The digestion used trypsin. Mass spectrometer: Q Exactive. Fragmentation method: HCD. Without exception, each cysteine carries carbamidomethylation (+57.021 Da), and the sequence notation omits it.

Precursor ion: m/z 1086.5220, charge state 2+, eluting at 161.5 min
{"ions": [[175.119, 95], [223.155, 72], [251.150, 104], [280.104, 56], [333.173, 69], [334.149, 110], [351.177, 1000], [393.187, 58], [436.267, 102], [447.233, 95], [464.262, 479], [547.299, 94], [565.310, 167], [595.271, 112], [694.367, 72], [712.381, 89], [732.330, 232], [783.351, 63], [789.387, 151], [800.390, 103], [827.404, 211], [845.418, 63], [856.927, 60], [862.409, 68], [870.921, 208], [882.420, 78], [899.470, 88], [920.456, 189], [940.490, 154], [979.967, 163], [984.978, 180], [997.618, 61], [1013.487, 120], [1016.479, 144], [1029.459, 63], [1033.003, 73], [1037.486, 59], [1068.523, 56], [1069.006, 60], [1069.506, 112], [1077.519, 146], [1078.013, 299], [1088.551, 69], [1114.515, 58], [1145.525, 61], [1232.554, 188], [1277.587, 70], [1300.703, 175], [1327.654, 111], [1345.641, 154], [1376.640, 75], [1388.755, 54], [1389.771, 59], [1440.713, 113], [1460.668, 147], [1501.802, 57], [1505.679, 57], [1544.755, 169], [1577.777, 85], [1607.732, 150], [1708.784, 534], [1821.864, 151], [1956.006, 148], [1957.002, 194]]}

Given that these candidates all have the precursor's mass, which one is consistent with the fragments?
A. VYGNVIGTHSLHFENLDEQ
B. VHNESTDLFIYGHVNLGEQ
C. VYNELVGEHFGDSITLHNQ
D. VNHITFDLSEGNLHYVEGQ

Best fit: D

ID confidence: 99%
Identified fragments: int(HI-CO) = 223.16 | int(HI) = 251.15 | b3-NH3 = 334.15 | b3 = 351.18 | a4 = 436.27 | b4-NH3 = 447.23 | b4 = 464.26 | b5-H2O = 547.30 | b5 = 565.31 | y5 = 595.27 | b6-H2O = 694.37 | b6 = 712.38 | y6 = 732.33 | b14(2+) = 789.39 | b7 = 827.40 | y7 = 845.42 | b15-NH3(2+) = 862.41 | b15(2+) = 870.92 | b16(2+) = 920.46 | b8 = 940.49 | y17(2+) = 979.97 | b17(2+) = 984.98 | b18(2+) = 1013.49 | y9 = 1016.48 | p-H2O(2+) = 1077.52 | p-NH3(2+) = 1078.01 | y10 = 1145.53 | y11 = 1232.55 | y12 = 1345.64 | b13 = 1440.71 | y13 = 1460.67 | b14 = 1577.78 | y14 = 1607.73 | y15 = 1708.78 | y16 = 1821.86